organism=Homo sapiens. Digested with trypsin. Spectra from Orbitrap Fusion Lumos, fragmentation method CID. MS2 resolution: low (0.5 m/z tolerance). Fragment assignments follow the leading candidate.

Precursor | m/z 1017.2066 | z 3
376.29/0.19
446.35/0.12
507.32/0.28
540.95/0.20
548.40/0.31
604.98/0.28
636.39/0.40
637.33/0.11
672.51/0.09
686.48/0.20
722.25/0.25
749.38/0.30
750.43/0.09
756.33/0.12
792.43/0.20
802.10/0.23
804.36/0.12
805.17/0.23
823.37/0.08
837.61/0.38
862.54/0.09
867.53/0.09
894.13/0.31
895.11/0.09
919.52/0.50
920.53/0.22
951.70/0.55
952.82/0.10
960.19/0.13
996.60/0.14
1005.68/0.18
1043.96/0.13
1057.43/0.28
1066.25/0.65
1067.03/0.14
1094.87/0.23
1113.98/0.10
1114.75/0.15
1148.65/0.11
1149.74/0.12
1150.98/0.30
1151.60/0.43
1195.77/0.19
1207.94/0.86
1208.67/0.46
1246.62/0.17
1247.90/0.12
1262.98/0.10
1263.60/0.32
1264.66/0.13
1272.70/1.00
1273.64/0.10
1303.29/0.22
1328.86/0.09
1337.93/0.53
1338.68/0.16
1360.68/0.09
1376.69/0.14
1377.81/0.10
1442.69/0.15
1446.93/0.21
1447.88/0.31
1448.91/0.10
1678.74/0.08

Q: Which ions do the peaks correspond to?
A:
1207.94 b21++
1066.25 b18++
951.70 b16++
1337.93 b23++
919.52 y6
1208.67 b10
636.39 y3
837.61 b14++
1263.60 y9
1447.88 y11
548.40 b9++
894.13 b15++
749.38 y4
1150.98 b20++
507.32 y2
604.98 b10++
722.25 b12++
1094.87 b19++
802.10 b13++
920.53 y6 iso1
686.48 b11++
376.29 y1
1246.62 y9-NH3
1442.69 b12
1376.69 y10
1264.66 y9 iso1
804.36 y12++
1148.65 y8
637.33 y3 iso1
1377.81 y10 iso1
1448.91 y11 iso1
867.53 b7
862.54 y5
1328.86 b23-H2O++
1678.74 y13

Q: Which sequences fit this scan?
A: [TMT6plex]-AATTGHVIDIYAC[Carbamidomethyl]ALDQTGLLEMK[TMT6plex]
Certainty: 99%

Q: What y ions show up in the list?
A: y1, y2, y3, y4, y5, y6, y8, y9, y10, y11, y12 and y13.